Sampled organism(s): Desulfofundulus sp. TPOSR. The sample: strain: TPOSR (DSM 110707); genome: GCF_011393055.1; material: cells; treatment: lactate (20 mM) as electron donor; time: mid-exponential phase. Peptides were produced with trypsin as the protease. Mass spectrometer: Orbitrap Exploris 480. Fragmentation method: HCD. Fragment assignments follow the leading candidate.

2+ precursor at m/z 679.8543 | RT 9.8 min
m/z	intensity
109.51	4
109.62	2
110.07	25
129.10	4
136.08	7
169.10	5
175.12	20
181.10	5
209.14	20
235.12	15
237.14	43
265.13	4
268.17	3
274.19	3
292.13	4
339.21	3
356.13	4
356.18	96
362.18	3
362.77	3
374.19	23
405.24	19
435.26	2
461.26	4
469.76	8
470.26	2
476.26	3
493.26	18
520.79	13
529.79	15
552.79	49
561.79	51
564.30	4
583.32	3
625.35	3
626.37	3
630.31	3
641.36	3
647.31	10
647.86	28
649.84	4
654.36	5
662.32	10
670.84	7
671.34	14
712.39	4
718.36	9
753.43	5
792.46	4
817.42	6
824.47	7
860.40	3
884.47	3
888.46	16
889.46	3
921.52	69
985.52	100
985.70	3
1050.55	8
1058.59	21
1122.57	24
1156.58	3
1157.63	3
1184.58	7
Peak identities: {"175.12": "y1", "647.31": "y5", "718.36": "y6", "817.42": "y7", "888.46": "y8", "985.52": "y9", "493.26": "y9^2+", "1122.57": "y10", "561.79": "y10^2+", "237.14": "b2", "374.19": "b3", "641.36": "b6", "712.39": "b7", "654.36": "y6-CH4SO", "753.43": "y7-CH4SO", "824.47": "y8-CH4SO", "921.52": "y9-CH4SO", "461.26": "y9-CH4SO^2+", "529.79": "y10-CH4SO^2+", "552.79": "y10-H2O^2+", "356.18": "b3-H2O", "209.14": "a2", "647.86": "precursor-CH4SO^2+", "671.34": "precursor-NH3^2+", "169.10": "int(PA)", "235.12": "int(HP)", "268.17": "int(PAV)", "339.21": "int(PAVA)", "110.07": "H immonium"}
ID: HVHPAVAPVM(ox)ER (confidence 0.99)
Molecular formula: C59H95N19O16S | Calculated mass: 1357.6925 Da | Precursor error: +1.1 ppm | Explained intensity: 79% | Bond coverage: 7 of 11 | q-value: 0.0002 | Neutral mass: 1357.694 Da